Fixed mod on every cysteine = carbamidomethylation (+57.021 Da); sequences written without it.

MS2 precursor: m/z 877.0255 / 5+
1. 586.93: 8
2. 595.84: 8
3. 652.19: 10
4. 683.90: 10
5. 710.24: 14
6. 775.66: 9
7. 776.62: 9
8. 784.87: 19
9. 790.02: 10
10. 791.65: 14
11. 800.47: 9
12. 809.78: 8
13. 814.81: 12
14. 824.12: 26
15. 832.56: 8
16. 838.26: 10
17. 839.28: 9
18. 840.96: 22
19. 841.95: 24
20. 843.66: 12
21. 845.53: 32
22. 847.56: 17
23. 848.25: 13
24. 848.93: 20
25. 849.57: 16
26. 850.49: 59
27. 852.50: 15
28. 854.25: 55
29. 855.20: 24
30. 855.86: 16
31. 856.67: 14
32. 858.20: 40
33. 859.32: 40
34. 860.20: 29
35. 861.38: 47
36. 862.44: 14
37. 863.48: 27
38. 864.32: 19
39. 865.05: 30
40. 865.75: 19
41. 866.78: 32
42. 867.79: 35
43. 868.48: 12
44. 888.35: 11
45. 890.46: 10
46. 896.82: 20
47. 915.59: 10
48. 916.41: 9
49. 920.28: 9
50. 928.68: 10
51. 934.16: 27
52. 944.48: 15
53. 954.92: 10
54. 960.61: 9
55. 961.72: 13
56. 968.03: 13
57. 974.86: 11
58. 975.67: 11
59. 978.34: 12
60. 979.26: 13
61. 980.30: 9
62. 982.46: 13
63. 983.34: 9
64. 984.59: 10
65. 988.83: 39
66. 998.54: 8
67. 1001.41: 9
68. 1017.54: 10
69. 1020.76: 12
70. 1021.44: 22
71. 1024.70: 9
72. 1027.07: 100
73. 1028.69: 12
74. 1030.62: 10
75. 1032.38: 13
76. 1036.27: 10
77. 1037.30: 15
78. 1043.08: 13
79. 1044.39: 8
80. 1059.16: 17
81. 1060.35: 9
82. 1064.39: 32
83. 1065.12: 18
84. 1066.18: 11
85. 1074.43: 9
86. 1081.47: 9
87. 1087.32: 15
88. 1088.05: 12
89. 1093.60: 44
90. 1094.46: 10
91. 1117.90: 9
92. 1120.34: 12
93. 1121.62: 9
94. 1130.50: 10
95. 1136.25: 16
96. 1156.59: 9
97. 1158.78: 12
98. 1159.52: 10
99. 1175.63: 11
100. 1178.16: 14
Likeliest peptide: SGYKIPELSQSLDYIQVM(+15.99)TYDLHDPKDGYTGENSPLYK
Probability correct: 90%
Close rivals: -
Modifications: oxidation on M18 | Chemical formula: C196H294N46O66S | Theoretical neutral mass: 4380.0784 Da | Precursor error: +2.9 ppm | Matched intensity: 14% | Protein: Chitinase-like protein 3 (Chil3, O35744) | Taxon: Mus musculus | Measured neutral mass: 4380.091 Da | Residues the ladder does not order: S1-Q10, S11-L12, Y14-G31, E32-K38
What each peak is:
mz,ion
850.49,y7
988.83,y25^3
1027.07,y26^3 +D
1093.60,y28^3 +SL

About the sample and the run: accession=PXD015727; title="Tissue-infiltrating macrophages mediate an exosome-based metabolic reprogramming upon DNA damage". Organism(s): Mus musculus. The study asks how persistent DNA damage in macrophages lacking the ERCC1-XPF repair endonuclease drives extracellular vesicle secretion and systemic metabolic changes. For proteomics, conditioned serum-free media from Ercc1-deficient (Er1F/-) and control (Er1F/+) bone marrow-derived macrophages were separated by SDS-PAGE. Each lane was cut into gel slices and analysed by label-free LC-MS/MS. Sample conditions: run type: fraction series; material: bone marrow-derived macrophage conditioned medium; medium: serum-free medium; time: 24 hours culture; extract: SDS-PAGE gel slices, in-gel trypsin digest. Enzyme used for proteolysis: trypsin. Source instrument: LTQ Orbitrap. Fragment tolerance: 0.5 m/z.